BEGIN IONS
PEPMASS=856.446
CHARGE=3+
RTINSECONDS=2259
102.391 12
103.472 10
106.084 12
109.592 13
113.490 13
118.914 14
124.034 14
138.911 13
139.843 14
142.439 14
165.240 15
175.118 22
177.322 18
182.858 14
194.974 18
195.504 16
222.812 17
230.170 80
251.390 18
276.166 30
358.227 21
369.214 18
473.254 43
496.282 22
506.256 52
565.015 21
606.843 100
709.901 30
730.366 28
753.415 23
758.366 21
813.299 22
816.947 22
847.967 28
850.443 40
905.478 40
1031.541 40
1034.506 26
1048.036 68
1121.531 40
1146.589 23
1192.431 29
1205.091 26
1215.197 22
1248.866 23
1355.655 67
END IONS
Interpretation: [TMT6plex]-QDGPMPK[TMT6plex]PHSVSLNDTETR
Estimated probability: 0.99
Close rivals: none in contention
Elemental formula: C103[13C]8H181N29[15N]2O36S
Monoisotopic mass: 2566.3215 Da
Intensity explained: 58%
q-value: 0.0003
Source protein: Vesicle-associated membrane protein-associated protein A (VAPA, A0ABI7WAV6)
Residues: 200-218
Protein's organism: Felis catus
Annotation:
  175.118 y1
  230.170 tag ion
  276.166 y2
  358.227 b1
  473.254 b2
  506.256 y4
  606.843 b7(2+)
  758.366 b5
  816.947 b11(2+)
  850.443 precursor-H2O(3+)
  905.478 y14(2+)
  1031.541 b15(2+)
  1034.506 y9
  1048.036 y17(2+)
  1121.531 y10
  1146.589 b17(2+)
  1355.655 y12

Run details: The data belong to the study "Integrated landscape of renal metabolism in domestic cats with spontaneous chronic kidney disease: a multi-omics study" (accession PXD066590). The biological material was derived from Felis catus. Conditions of this sample: material: kidney cortex. Enzymatic digestion was performed using trypsin. MS/MS acquired on Orbitrap Fusion Lumos.